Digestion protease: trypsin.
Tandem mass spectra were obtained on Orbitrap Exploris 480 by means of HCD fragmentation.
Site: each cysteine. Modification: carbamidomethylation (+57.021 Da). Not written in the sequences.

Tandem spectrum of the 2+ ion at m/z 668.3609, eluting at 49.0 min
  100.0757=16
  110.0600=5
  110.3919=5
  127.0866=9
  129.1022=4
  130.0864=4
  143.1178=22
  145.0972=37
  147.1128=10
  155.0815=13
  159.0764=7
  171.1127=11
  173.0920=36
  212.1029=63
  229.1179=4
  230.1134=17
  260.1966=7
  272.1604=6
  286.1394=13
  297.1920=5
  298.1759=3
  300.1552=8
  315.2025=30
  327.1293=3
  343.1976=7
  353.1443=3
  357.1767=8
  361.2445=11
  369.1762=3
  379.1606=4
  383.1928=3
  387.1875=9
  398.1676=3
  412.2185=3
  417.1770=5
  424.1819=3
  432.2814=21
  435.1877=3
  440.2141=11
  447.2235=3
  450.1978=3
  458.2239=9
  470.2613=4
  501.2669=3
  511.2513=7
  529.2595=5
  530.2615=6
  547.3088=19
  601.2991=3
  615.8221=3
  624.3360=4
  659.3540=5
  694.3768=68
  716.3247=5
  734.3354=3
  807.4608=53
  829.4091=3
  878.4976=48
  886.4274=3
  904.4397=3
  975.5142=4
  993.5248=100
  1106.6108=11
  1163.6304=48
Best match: ATGLDALFDATIK, 0.50 or ATGLDALFDATLK, 0.50
Peak identities (best match):
993.52  y9
694.38  y6
212.10  b3-H2O
807.46  y7
1163.63  y11
878.50  y8
145.10  a2
173.09  b2
315.20  a4
143.12  internal GL-CO
432.28  y4
547.31  y5
230.11  b3
155.08  b2-H2O
286.14  internal GLD
440.21  b5-H2O
171.11  internal GL
361.24  y3
1106.61  y10
147.11  y1
387.19  internal TGLD
458.22  b5
357.18  internal GLDA
300.16  internal LDA
511.25  b6-H2O
343.20  b4
260.20  y2
159.08  internal TG
272.16  internal TGL
529.26  b6
659.35  precursor-H2O++
129.10  y1-H2O
229.12  internal LD
130.09  y1-NH3
624.34  b7-H2O
975.51  y9-H2O
447.22  internal DALF
501.27  a6
904.44  b9
886.43  b9-H2O
435.19  internal FDAT